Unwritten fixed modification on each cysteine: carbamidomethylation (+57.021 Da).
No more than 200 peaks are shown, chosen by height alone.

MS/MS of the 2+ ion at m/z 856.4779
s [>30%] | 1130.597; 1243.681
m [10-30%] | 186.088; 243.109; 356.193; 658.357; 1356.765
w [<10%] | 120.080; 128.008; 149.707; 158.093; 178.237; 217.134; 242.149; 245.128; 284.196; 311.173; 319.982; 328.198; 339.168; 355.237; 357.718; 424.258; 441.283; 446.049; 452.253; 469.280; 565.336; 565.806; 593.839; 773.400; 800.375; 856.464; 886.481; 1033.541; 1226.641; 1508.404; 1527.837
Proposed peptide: NAGLILPFIDQQLNR
Match probability: 99%
Modifications: none
Theoretical neutral mass: 1710.9417 Da
Error: -0.3 ppm
Intensity explained: 91%
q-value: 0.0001
Taxon: Trichoplusia ni
Observed mass: 1710.941 Da
Stretches of unproven order: N1-A2, Q11-R15
Peak annotations: immonium F at 120.08; a2 at 158.09; b2 at 186.09; internal PF-CO at 217.13; internal QL at 242.15; b3 at 243.11; internal PF at 245.13; internal GLI at 284.20; a4 at 328.20; b4-NH3 at 339.17; internal AGLI at 355.24; b4 at 356.19; a5 at 441.28; b5-NH3 at 452.25; b5 at 469.28; b6-NH3 at 565.34; y9++ at 565.81; y5 at 658.36; y6 at 773.40; y7 at 886.48; y8 at 1033.54; y9 at 1130.60; y10-NH3 at 1226.64; y10 at 1243.68; y11 at 1356.77

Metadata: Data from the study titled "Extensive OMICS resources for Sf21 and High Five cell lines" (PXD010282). The study's record names Spodoptera frugiperda and Trichoplusia ni. Conditions of this sample: strain: High Five; material: cells; extract: tryptic peptides, high pH reversed-phase prefractionated; method: MaxQuant Andromeda peak list, HCD FTMS. The enzyme used for digestion was trypsin. Fragment m/z values are singly charged equivalents where a charge could be assigned, and as recorded otherwise.